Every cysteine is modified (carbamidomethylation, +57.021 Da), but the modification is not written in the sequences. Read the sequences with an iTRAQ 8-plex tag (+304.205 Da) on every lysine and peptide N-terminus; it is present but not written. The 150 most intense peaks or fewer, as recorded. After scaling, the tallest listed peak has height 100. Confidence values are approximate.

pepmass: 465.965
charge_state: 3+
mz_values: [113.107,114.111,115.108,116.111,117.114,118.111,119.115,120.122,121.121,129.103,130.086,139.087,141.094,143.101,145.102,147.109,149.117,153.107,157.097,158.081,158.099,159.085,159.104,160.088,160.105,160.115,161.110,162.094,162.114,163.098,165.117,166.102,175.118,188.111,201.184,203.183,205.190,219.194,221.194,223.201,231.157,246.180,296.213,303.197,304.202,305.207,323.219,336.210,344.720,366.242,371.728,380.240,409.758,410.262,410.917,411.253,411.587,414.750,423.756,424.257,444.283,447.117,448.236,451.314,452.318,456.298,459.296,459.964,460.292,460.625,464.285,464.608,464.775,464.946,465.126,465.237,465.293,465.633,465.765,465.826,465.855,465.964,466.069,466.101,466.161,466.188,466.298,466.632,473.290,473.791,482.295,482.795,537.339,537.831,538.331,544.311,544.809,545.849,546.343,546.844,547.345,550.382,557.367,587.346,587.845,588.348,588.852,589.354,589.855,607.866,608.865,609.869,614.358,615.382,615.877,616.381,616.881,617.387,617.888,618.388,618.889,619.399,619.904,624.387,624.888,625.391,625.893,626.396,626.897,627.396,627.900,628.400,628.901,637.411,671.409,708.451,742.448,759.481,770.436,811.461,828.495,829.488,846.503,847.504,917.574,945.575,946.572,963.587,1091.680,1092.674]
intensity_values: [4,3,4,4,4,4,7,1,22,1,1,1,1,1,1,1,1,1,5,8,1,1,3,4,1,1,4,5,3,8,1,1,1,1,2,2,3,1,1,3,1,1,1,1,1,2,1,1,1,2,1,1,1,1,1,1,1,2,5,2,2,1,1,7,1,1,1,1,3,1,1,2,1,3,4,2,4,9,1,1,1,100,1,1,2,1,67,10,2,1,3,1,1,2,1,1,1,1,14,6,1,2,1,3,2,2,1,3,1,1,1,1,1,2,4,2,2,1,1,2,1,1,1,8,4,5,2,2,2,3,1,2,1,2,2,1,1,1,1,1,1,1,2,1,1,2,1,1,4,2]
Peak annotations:
451.314 y1 +K
550.382 y2 +V
637.411 y3 +S
708.451 y4 +A
231.157 b1++ +R
344.720 b3++ +LN
759.481 b4 +A
380.240 b4++
846.503 b5 +S
423.756 b5++
945.575 b6 +V
473.290 b6++
619.399 y3-H2O
917.574 y6-H2O
557.367 b2-NH3
671.409 b3-NH3
336.210 b3-NH3++
742.448 b4-NH3
371.728 b4-NH3++
828.495 b5-H2O
414.750 b5-H2O++
464.285 b6-H2O++
459.964 prec-H2O+++
460.292 prec-NH3+++
465.964 prec+++
113.107 reporter
114.111 reporter
115.108 reporter
116.111 reporter
117.114 reporter
118.111 reporter
119.115 reporter
120.122 reporter
121.121 reporter
424.257 b5++ isotope
452.318 y1 isotope
460.625 prec-NH3+++ isotope
473.791 b6++ isotope
847.504 b5 isotope
946.572 b6 isotope
What it could be:
1) RLNASVK: 0.98
Modified residues: only the fixed ones
Theoretical neutral mass: 1394.8819 Da
Explained intensity: 41%
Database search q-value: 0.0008
Measured neutral mass: 1394.873 Da
Stretches of unproven order: L2-N3

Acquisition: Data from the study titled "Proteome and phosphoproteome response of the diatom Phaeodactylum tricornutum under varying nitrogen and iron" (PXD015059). Sample from Phaeodactylum tricornutum. The sample: material: cells. The peptides come from proteins digested with trypsin. Note that the instrument was LTQ Orbitrap Velos.